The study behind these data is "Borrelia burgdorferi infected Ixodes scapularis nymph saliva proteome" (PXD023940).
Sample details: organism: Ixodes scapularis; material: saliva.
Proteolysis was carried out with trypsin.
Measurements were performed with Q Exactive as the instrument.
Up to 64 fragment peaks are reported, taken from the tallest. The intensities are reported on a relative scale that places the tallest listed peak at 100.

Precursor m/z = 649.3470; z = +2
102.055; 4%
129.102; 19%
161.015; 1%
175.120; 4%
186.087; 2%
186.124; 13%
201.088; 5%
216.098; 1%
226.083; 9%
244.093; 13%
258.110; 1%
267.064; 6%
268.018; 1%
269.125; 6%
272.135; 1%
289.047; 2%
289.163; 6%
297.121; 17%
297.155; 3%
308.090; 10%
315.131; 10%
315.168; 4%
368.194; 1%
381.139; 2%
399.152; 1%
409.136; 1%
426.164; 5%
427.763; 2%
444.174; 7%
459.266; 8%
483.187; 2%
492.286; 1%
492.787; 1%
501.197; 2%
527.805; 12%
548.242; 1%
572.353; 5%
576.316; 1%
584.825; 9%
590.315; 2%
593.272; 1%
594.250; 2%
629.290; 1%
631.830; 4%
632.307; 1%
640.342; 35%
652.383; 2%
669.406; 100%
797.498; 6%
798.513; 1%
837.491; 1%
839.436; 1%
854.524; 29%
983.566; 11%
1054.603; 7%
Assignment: ENAEGKPLGINR
Probability: 0.99
Formula: C54H92N18O19; Theoretical neutral mass: 1296.6786 Da; Precursor error: +0.6 ppm; Explained intensity: 85%; Cleavages seen: 10 of 11; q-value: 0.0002; Precursor neutral mass: 1296.679 Da; Stretches of unproven order: G9-I10
Peak assignments: a1 at 102.06 | y1 at 175.12 | internal NA at 186.09 | internal GK at 186.12 | internal AE at 201.09 | a2 at 216.10 | b2-18 at 226.08 | b2 at 244.09 | internal AEG at 258.11 | y2-17 at 272.14 | y2 at 289.16 | b3-18 at 297.12 | internal EGK-18 at 297.16 | b3 at 315.13 | internal EGK at 315.17 | b4-18 at 426.16 | y8^2+ at 427.76 | b4 at 444.17 | y4 at 459.27 | b5-18 at 483.19 | y9^2+ at 492.29 | y9^2+ isotope at 492.79 | b5 at 501.20 | y10^2+ at 527.81 | y5 at 572.35 | y11-17^2+ at 576.32 | y11^2+ at 584.83 | b6 at 629.29 | precursor-18^2+ at 640.34 | y6-17 at 652.38 | y6 at 669.41 | y7 at 797.50 | y8-17 at 837.49 | b8 at 839.44 | y8 at 854.52 | y9 at 983.57 | y10 at 1054.60